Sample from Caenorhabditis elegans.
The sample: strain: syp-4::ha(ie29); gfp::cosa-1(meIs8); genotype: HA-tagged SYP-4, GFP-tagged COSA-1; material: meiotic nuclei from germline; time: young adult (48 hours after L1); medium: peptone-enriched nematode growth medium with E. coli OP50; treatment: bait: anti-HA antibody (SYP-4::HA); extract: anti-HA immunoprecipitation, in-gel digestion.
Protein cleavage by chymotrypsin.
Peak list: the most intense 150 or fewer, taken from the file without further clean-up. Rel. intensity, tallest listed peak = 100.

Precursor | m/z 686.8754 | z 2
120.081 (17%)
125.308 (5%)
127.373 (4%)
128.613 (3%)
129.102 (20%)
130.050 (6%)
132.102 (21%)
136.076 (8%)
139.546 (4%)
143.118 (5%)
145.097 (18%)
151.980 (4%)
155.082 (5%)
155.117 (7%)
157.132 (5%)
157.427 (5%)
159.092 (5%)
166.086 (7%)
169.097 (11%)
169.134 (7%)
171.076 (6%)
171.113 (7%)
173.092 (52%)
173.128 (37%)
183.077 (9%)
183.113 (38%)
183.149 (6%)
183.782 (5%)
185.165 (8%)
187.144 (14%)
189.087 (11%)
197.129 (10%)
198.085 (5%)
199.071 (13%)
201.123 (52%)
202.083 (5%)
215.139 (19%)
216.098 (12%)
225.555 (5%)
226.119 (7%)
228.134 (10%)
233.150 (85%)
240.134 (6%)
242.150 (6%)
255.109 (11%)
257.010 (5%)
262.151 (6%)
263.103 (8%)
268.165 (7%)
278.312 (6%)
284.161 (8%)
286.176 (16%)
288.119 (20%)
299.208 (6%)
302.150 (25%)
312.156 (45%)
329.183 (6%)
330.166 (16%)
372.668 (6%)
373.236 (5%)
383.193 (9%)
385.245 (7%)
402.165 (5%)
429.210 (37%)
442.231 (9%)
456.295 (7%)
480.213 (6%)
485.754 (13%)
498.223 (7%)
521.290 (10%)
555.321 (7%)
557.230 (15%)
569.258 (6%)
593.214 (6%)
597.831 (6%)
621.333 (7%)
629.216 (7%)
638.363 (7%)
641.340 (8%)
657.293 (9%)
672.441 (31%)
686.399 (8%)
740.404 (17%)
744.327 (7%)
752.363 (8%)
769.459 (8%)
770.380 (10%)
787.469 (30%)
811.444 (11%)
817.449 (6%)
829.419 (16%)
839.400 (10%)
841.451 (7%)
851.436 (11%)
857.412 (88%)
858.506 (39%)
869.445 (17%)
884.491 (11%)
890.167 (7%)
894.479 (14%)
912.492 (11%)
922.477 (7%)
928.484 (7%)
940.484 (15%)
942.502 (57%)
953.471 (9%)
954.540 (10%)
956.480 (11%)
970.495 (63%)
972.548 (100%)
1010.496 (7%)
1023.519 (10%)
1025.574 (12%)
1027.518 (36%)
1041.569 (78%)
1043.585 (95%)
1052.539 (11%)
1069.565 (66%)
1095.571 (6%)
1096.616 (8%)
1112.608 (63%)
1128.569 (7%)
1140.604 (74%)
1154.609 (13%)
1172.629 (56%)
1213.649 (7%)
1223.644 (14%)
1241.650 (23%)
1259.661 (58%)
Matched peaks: 132.102: y1 +L, 233.150: y2 +T, 672.441: y6, 787.469: y7 +D, 858.506: y8 +A, 972.548: y9 +N, 1043.585: y10 +A, 1172.629: y11 +E, 1259.661: y12 +S, 201.123: b2 +LS, 330.166: b3 +E, 857.412: b8, 429.210: b8++, 970.495: b9 +I, 485.754: b9++, 1069.565: b10 +V, 1140.604: b11 +A, 1241.650: b12 +T, 621.333: b12++, 215.139: y2-H2O, 286.176: y3-H2O, 385.245: y4-H2O, 769.459: y7-H2O, 954.540: y9-H2O, 1025.574: y10-H2O, 1154.609: y11-H2O, 183.113: b2-H2O, 312.156: b3-H2O, 383.193: b4-H2O, 498.223: b5-NH3, 569.258: b6-NH3, 839.400: b8-H2O, 953.471: b9-NH3, 1052.539: b10-NH3, 1223.644: b12-H2O, 173.128: a2, 829.419: a8, 942.502: a9, 1041.569: a10, 1112.608: a11, 1213.649: a12, 143.118: int. VA-CO, 145.097: int. AT-CO, 155.082: int. AT-H2O, 171.113: int. VA, 173.092: int. AT, 288.119: int. SEA, 402.165: int. SEAN
What it could be: {"LSEANADRIVATL": "secure, 99%"}
Monoisotopic mass: 1371.7358 Da
Backbone bonds with an ion: 12 of 12
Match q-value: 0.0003
Protein match: Atypical kinase coq-8, mitochondrial (coq-8, Q18486)
Protein's organism: Caenorhabditis elegans